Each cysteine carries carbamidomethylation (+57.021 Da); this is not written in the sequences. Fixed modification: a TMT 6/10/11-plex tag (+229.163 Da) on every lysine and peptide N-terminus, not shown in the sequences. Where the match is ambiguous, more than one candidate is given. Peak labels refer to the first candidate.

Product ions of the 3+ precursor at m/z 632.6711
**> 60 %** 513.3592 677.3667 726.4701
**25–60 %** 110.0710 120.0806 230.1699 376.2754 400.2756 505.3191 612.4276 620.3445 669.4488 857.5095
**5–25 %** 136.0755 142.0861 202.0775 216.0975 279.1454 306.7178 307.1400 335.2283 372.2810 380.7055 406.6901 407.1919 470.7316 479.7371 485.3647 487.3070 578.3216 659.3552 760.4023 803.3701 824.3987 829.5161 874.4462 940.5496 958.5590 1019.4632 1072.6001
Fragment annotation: 376.2754 [y_1] | 505.3191 [y_2] | 620.3445 [y_3] | 677.3667 [y_4] | 824.3987 [y_5] | 400.2756 [b_2] | 513.3592 [b_3] | 612.4276 [b_4] | 669.4488 [b_5] | 726.4701 [b_6] | 857.5095 [b_7] | 958.5590 [b_8] | 1072.6001 [b_9] | 487.3070 [y_2-H2O] | 659.3552 [y_4-H2O] | 760.4023 [y_5-CH4SO] | 874.4462 [y_6-CH4SO] | 940.5496 [b_8-H2O] | 372.2810 [a_2] | 485.3647 [a_3] | 829.5161 [a_7] | 216.0975 [internal-TN] | 230.1699 [cleaved tag]
Proposed peptide: GLIVGGMTNM[Oxidation]GDEK (confidence 0.99)
Mods: oxidation on M10; Elemental formula: C74[13C]8H140N18[15N]2O26S2; Theoretical neutral mass: 1894.9898 Da; Backbone bonds with an ion: 12 of 13; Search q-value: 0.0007

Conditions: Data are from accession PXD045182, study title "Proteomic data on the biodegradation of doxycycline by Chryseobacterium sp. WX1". The analysed material came from Chryseobacterium sp. P567. Proteolysis was carried out with trypsin. Instrument: Orbitrap Exploris 480; fragmentation: HCD.